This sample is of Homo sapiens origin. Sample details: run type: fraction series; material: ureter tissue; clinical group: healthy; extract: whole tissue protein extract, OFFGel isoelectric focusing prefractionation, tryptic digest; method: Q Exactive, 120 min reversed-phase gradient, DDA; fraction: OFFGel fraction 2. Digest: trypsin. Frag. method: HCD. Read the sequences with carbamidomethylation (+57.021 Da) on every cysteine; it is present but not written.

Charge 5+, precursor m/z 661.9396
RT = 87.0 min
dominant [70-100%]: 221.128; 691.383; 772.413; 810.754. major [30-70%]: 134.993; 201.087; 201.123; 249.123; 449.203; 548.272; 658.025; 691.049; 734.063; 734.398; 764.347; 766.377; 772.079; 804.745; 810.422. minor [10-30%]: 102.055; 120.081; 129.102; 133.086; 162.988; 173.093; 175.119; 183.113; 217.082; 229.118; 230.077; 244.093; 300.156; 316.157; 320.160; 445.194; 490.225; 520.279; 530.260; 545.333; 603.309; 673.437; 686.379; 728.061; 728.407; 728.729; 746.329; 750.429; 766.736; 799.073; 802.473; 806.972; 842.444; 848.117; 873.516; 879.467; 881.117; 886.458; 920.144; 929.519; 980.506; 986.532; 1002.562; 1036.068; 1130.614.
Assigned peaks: 102.055 -> Imm-E, 120.081 -> Imm-F, 173.093 -> AE-CO internal, 175.119 -> y1, 183.113 -> VT-H2O internal, 201.087 -> AE internal, 201.123 -> VT internal, 217.082 -> TD internal, 221.128 -> a2, 229.118 -> EV internal, 230.077 -> DN internal, 244.093 -> NE internal, 249.123 -> b2, 300.156 -> AEV internal, 320.160 -> b3, 445.194 -> EVTD internal, 449.203 -> b4, 520.279 -> a5, 530.260 -> b5-H2O, 545.333 -> y4, 548.272 -> b5, 658.025 -> y16 3+, 673.437 -> y5, 686.379 -> y11 2+, 691.049 -> y17 3+, 691.383 -> y17 3+ isotope, 734.063 -> y18 3+, 734.398 -> y18 3+ isotope, 746.329 -> b7-H2O, 750.429 -> y12 2+, 764.347 -> b7, 772.079 -> y19 3+, 772.413 -> y19 3+ isotope, 802.473 -> y6, 806.972 -> y13 2+, 810.422 -> y20 3+, 810.754 -> y20 3+ isotope, 848.117 -> y21 3+, 873.516 -> y7, 886.458 -> y22 3+, 920.144 -> y23 3+, 929.519 -> y15 2+, 986.532 -> y16 2+, 1002.562 -> y8, 1036.068 -> y17 2+, 1130.614 -> y9
Ranked matches:
1) TFAEVTDLDNEVNNMLKQLQEAEKELKR | very strong, 99%
Modified residues: none
Molecular formula: C141H233N39O50S
Matched intensity: 80%
Bonds covered: 22 of 27
Protein match: Laminin subunit gamma-1 (LAMC1, P11047)
Location: 1450-1477
Organism: Homo sapiens
Observed mass: 3304.662 Da
Order not shown by the fragments: T1-F2, N14-M15, Q18-L19, E25-K27